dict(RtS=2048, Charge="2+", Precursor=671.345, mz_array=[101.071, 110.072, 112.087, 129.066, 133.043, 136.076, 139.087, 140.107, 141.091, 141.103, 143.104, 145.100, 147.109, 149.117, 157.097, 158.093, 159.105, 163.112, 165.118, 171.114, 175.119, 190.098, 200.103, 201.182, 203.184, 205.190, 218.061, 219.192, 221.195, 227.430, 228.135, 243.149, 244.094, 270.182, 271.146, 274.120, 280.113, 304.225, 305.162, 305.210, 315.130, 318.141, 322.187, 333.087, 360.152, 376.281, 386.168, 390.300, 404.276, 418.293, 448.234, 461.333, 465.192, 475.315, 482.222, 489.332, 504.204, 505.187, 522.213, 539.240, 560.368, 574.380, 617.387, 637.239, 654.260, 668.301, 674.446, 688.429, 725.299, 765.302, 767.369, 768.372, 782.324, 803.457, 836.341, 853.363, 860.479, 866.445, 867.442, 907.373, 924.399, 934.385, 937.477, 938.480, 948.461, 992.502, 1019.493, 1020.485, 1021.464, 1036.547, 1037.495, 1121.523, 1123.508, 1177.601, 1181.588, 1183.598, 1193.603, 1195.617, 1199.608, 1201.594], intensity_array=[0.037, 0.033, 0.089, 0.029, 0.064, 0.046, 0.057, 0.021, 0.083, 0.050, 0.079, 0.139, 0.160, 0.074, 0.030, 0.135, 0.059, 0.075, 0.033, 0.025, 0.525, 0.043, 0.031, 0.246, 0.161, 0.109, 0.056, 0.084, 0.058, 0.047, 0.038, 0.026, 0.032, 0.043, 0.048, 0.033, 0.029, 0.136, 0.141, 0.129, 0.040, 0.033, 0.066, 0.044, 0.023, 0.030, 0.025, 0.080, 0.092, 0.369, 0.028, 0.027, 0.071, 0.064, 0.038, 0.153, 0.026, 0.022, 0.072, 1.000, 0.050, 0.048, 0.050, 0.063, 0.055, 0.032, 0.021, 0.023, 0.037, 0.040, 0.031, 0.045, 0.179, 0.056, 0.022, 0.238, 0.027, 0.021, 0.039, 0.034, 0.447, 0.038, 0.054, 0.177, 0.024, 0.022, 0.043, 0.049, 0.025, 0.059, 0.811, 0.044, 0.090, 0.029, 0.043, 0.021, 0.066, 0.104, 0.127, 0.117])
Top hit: (itraq8)-LAAGADGC(cam)FR, 0.99
Molecular formula: C50[13C]7H92N17[15N]O17S; Calculated monoisotopic mass: 1340.6814 Da; Bond coverage: 9 of 9; Residues whose order the peaks leave open: none
Ions assigned:
int(AG-CO) 101.071
imm(R-NH3) 112.087
int(AG) 129.066
imm(C(cam)) 133.043
y1-NH3 158.093
y1 175.119
int(AAG) 200.103
int(GC(cam)) 218.061
int(GAD) 244.094
y2-NH3 305.162
whole tag 305.210
int(AGAD) 315.130
y2 322.187
int(DGC(cam)) 333.087
a1 390.300
b1 418.293
a2 461.333
y3-NH3 465.192
y3 482.222
b2 489.332
y4-NH3 522.213
y4 539.240
b3 560.368
b4 617.387
y5-NH3 637.239
y5 654.260
b5 688.429
y6 725.299
y7-NH3 765.302
y7 782.324
b6 803.457
y8-NH3 836.341
y8 853.363
b7 860.479
y9-NH3 907.373
y9 924.399

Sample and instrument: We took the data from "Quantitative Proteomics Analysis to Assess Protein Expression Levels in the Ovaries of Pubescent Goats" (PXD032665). The sample material stems from Capra hircus. The sample: strain: Anhui white goat; material: ovary; itraq mix: prepubertal and pubertal ovaries. Protease: trypsin. The instrument in this experiment was Q Exactive HF.